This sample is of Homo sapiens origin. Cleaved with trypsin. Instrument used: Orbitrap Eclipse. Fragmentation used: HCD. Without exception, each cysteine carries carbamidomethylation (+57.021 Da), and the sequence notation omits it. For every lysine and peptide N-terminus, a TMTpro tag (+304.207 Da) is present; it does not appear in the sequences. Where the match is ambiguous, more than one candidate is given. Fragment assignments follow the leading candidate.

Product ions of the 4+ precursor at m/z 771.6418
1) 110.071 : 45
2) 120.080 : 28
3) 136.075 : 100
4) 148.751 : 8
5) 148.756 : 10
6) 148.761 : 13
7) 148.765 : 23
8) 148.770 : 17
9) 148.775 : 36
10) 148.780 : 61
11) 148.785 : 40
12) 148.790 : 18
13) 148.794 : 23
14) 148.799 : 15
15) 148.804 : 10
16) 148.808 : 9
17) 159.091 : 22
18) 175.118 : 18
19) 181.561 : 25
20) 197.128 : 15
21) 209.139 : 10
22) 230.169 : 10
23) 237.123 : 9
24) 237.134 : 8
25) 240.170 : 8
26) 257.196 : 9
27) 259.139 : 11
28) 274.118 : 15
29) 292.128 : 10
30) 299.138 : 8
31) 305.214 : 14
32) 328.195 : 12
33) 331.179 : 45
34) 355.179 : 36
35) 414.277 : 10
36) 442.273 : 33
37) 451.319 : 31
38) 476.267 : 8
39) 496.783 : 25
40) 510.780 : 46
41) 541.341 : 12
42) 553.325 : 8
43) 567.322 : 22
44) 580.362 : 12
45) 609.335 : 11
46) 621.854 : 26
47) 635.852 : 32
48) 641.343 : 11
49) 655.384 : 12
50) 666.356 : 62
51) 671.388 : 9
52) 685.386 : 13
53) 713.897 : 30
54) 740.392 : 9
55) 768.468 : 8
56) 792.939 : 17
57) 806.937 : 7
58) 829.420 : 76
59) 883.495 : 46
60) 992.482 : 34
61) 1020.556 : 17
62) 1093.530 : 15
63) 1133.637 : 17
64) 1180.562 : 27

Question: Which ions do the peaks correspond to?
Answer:
mz,ion
175.118,y1 +R
609.335,y5
666.356,y6 +G
829.420,y7 +Y
992.482,y8 +Y
1093.530,y9 +T
1180.562,y10 +S
442.273,b1 +H
541.341,b2 +V
655.384,b3 +N
328.195,b3²⁺
768.468,b4 +I
883.495,b5 +D
1020.556,b6 +H
510.780,b6²⁺
1133.637,b7 +L
567.322,b7²⁺
635.852,b8²⁺ +H
685.386,b9²⁺ +V
713.897,b10²⁺ +G
476.267,b10³⁺
806.937,b11²⁺ +W
259.139,y2-NH3
414.277,a1
209.139,int HV-CO
237.134,int HV
292.128,int YQ
110.071,immonium H
120.080,immonium F
136.075,immonium Y
159.091,immonium W
305.214,tag ion

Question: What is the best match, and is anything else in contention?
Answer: HVNIDHLHVGWYQSTYYGSFVTR [very strong, 99%]

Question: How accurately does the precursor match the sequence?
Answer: Against the calculated m/z of 771.6416, the error is +0.2 ppm.

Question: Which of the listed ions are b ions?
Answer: b1, b2, b3, b4, b5, b6, b7, b8, b9, b10 and b11.

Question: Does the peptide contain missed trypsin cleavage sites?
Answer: No missed cleavages.

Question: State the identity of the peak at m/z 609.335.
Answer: It is y5 at m/z 609.335: the last 5 residues (SFVTR), charge 1+.